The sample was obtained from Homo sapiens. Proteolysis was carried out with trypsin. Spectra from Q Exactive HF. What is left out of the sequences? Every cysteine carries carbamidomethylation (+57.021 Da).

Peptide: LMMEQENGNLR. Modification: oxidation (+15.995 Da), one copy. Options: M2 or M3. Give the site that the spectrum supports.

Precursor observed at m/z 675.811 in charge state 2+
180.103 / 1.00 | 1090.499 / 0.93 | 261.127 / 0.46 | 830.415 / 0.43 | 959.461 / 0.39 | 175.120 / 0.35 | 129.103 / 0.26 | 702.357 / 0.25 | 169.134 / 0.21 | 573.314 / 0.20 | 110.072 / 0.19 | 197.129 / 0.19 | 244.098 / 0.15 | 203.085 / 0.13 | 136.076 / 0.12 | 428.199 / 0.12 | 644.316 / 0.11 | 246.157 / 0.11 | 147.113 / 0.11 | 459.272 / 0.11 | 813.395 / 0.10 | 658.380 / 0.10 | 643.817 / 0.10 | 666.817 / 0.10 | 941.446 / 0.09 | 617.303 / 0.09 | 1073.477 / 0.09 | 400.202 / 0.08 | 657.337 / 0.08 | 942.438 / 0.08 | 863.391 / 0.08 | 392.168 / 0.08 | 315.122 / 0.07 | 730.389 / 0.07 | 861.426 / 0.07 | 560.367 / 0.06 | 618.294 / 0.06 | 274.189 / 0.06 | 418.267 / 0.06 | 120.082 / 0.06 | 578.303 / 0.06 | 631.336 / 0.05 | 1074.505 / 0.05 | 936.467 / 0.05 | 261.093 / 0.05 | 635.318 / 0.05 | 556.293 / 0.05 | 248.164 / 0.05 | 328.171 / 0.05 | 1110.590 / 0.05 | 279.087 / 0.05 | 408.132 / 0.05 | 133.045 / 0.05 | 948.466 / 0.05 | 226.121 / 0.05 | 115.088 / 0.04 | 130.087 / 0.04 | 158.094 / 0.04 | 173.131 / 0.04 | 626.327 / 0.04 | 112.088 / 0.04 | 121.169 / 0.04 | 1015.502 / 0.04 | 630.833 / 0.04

The modification is located at M2, i.e. LM(ox)MEQENGNLR. Compatible with b2 at 261.127 and y9 at 1090.499: M2. Not compatible: M3.

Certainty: 0.99
Assignments: 175.120 = y1; 459.272 = y4; 573.314 = y5; 702.357 = y6; 830.415 = y7; 959.461 = y8; 1090.499 = y9; 261.127 = b2; 392.168 = b3; 158.094 = y1-NH3; 556.293 = y5-NH3; 813.395 = y7-NH3; 941.446 = y8-H2O; 942.438 = y8-NH3; 1073.477 = y9-NH3; 197.129 = b2-CH4SO; 328.171 = b3-CH4SO; 643.817 = parent-CH4SO++; 666.817 = parent-H2O++; 261.093 = internal ME; 112.088 = immonium R-NH3; 644.316 = parent-CH4SO++ 13C